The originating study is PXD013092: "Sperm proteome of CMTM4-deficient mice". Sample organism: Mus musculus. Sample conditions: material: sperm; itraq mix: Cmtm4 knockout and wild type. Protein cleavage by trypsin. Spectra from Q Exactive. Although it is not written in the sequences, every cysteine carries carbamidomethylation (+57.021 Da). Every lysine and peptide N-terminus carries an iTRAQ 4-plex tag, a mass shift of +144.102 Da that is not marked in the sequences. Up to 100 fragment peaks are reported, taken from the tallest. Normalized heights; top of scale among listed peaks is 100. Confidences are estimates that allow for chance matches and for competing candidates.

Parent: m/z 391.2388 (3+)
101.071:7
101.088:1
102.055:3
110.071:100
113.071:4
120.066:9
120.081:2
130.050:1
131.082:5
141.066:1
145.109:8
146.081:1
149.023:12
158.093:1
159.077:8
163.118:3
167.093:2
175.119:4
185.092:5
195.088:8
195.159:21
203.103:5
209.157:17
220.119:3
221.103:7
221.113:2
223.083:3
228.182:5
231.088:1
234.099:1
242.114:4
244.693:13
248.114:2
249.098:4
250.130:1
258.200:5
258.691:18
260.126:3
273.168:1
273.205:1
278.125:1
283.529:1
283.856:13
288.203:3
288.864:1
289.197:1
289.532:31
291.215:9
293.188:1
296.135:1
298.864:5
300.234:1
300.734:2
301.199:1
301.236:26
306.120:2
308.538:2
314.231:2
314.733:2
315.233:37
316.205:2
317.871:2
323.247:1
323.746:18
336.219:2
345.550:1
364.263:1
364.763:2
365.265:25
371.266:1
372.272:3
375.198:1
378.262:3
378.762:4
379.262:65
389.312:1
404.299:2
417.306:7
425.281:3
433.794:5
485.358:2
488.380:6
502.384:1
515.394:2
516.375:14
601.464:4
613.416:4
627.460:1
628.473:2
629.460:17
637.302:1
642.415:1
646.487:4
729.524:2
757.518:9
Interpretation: KVLQHGTT 99%
PTMs: only the fixed ones
Precursor error: -1.6 ppm
Bond coverage: 6 of 7
Protein: Sperm acrosome-associated protein 9 (Spaca9, Q7TPM5)
Location: 161-168
Protein's organism: Mus musculus
Order not fixed by the main ion series: H5-G6
Matched peaks: 101.071: immonium Q | 102.055: y1-H2O | 110.071: immonium H | 120.066: y1 | 131.082: internal GT-CO | 141.066: internal GT-H2O | 145.109: cleaved tag | 159.077: internal GT | 167.093: internal HG-CO | 195.088: internal HG | 203.103: y2-H2O | 209.157: b1(2+) | 221.113: y2 | 258.691: b2(2+) | 260.126: y3-H2O | 278.125: internal HGT-H2O | 296.135: internal HGT | 315.233: b3(2+) | 379.262: b4(2+) | 389.312: a1 | 417.306: b1 | 488.380: a2 | 516.375: b2 | 601.464: a3 | 629.460: b3 | 729.524: a4 | 757.518: b4